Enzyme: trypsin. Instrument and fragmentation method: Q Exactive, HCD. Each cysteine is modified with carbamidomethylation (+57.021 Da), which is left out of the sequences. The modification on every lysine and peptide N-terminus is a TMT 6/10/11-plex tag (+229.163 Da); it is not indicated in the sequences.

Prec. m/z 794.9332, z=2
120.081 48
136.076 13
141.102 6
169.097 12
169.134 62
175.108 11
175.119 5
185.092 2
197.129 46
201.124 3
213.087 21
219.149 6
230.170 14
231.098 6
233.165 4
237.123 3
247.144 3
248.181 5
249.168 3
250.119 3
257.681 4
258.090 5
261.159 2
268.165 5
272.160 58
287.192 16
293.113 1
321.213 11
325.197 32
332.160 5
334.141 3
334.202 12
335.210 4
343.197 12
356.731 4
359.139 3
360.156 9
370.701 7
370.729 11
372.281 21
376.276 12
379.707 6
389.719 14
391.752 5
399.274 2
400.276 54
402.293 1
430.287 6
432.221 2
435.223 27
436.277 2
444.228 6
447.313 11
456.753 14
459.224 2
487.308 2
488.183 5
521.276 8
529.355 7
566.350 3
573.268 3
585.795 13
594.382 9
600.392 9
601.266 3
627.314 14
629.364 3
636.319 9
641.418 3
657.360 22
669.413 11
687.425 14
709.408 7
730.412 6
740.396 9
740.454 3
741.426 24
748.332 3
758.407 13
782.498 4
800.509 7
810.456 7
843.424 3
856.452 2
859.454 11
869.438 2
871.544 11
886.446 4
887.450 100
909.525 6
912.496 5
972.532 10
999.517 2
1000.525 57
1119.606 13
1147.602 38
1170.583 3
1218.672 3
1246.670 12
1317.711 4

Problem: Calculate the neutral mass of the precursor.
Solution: 1587.852 Da. Working: subtract the proton mass 1.00728 from the m/z, then multiply by 2.

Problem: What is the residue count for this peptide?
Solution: It contains 13 residues.

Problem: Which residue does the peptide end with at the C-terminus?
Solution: G = glycine.

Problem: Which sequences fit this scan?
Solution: GLPCTELFVAPVG
Probability correct: 0.99

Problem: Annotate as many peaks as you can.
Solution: imm. F at 120.081 | int AP-CO at 141.102 | int AP at 169.097 | int PV-CO at 169.134 | y2 at 175.108 | int PV at 197.129 | int TE-H2O at 213.087 | int FV-CO at 219.149 | cleaved tag at 230.170 | int TE at 231.098 | int LF-CO at 233.165 | int FV at 247.144 | int PC at 258.090 | int LF at 261.159 | int VAP at 268.165 | y3 at 272.160 | b1 at 287.192 | y4 at 343.197 | int PCT at 359.139 | a2 at 372.281 | b2 at 400.276 | int PCTE at 488.183 | int PCTEL at 601.266 | a4 at 629.364 | b4 at 657.360 | a5 at 730.412 | b5-H2O at 740.396 | int PCTELF at 748.332 | b5 at 758.407 | a6 at 859.454 | b6-H2O at 869.438 | b6 at 887.450 | a7 at 972.532 | b7 at 1000.525 | a8 at 1119.606 | b8 at 1147.602 | a9 at 1218.672 | b9 at 1246.670 | b10 at 1317.711

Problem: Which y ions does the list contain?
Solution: y2, y3 and y4.